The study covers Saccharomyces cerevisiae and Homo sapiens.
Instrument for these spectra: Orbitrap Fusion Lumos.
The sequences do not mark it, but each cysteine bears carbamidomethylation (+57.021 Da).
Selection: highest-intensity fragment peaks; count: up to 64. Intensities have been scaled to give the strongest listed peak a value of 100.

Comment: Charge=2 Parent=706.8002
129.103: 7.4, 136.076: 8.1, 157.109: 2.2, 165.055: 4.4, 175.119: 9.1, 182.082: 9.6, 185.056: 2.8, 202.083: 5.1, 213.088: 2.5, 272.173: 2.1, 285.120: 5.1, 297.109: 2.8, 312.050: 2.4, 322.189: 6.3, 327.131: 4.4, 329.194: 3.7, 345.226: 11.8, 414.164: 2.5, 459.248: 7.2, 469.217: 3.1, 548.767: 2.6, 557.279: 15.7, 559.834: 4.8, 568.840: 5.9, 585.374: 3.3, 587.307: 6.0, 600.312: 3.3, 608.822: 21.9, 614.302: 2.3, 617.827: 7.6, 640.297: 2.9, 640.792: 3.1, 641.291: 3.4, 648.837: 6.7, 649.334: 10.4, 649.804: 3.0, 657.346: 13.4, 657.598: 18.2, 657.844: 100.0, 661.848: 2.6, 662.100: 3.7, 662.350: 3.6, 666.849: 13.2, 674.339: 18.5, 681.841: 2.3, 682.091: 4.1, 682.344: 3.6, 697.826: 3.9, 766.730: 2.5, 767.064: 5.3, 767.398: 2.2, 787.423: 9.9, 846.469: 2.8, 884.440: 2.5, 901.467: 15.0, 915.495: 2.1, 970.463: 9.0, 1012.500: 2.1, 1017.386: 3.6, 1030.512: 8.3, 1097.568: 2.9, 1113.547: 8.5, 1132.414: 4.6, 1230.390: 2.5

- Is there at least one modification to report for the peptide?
  Yes, it carries phosphorylation on T3.

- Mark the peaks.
  157.11 [y1-H2O] | 175.12 [y1] | 185.06 [b2-NH3] | 202.08 [b2] | 285.12 [b3-H3PO4] | 322.19 [y2] | 414.16 [b4-H3PO4] | 459.25 [y3] | 557.28 [y9-H3PO4^2+] | 587.31 [y4] | 614.30 [y10-H3PO4^2+] | 641.29 [b6-H3PO4] | 674.34 [y5] | 787.42 [y6] | 884.44 [y7-NH3] | 901.47 [y7] | 1012.50 [y8-H2O] | 1030.51 [y8] | 1113.55 [y9-H3PO4]

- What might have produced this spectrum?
  1. SNT(+79.97)ENLSQHFR (0.99)

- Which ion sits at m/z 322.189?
  Identity of m/z 322.189: y2 - the last 2 residues (FR), charge 1+.

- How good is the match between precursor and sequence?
  A theoretical m/z of 706.8014 puts the error at -1.6 ppm.